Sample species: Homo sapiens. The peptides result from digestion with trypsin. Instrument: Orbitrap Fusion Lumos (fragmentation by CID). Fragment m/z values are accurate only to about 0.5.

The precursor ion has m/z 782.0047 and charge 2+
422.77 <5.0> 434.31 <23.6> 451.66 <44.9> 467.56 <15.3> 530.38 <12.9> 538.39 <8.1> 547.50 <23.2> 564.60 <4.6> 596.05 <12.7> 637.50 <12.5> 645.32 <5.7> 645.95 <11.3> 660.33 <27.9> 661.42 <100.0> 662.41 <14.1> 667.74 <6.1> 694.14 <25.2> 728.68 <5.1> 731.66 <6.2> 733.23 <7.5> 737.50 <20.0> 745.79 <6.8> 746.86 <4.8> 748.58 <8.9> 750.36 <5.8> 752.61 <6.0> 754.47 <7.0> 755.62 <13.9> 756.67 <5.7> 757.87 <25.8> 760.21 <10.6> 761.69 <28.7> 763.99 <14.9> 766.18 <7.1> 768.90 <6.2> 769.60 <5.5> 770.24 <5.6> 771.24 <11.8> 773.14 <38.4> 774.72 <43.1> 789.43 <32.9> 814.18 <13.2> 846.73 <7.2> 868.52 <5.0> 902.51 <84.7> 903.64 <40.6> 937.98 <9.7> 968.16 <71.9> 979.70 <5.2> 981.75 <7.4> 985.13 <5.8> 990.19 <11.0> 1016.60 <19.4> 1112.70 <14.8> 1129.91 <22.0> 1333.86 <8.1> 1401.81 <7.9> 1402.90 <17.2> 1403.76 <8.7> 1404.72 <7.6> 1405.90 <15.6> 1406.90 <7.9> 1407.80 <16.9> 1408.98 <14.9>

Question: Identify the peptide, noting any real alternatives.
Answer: [TMTpro]-EIIELPLK[TMTpro] [99%]

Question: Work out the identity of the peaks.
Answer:
y2 +LK[TMTpro]: 564.60
y3 +P: 661.42
y4 +L: 774.72
y5 +E: 903.64
y6 +I: 1016.60
y7 +I: 1129.91
b1 +[TMTpro]-E: 434.31
b3 +II: 660.33
b4 +E: 789.43
b5 +L: 902.51
b7 +PL: 1112.70
b6-18: 981.75
b2 or y2-17: 547.50
precursor-18^2: 773.14
y3 iso1: 662.41

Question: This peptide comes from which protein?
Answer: ATPase family gene 2 protein homolog A (AFG2A, Q8NB90), residues 367 to 374.